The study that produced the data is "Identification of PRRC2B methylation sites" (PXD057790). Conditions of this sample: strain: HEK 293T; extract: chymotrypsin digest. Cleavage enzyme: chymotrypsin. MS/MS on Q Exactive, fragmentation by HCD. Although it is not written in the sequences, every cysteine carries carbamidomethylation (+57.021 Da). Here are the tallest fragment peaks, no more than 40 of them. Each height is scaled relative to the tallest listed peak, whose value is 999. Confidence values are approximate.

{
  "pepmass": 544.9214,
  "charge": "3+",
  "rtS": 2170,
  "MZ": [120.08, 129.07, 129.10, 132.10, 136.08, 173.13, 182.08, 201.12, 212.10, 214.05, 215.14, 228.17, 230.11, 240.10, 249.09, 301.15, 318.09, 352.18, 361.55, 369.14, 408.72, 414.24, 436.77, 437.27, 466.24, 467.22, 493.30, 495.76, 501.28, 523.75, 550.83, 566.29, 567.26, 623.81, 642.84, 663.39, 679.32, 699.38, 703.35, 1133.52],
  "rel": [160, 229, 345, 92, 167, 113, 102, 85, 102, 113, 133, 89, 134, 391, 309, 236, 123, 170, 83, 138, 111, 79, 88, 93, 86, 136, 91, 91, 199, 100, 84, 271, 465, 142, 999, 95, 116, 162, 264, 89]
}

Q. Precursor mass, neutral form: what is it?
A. 1631.742 Da, where the mass equals 3 times (m/z − 1.00728).

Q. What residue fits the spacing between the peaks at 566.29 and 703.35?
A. The step is 137.06; histidine (H) has residue mass 137.06 and matches it.

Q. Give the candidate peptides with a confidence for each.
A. {"EQELSDDLHVERY": 0.99}

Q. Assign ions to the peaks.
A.
- Y immonium, 136.08
- int(LS-CO), 173.13
- y1, 182.08
- int(LS), 201.12
- a2, 230.11
- b2-H2O, 240.10
- int(SDD), 318.09
- y5 2+, 352.18
- b3-H2O, 369.14
- y6 2+, 408.72
- y7 2+, 466.24
- y3, 467.22
- y8 2+, 523.75
- y4, 566.29
- y9 2+, 567.26
- y10 2+, 623.81
- y11-H2O 2+, 679.32
- y5, 703.35
- y9, 1133.52

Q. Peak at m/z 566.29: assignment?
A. The ion at m/z 566.29 is y4, corresponding to the last 4 residues (VERY), charge 1+.

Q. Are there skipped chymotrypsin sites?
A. 2 missed: after L4 and L8.

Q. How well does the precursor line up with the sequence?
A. That is an error of -0.2 ppm, since the calculated m/z is 544.9215.

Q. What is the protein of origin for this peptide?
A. Large ribosomal subunit protein mL55 (MRPL55, Q7Z7F7), residues 107 to 119.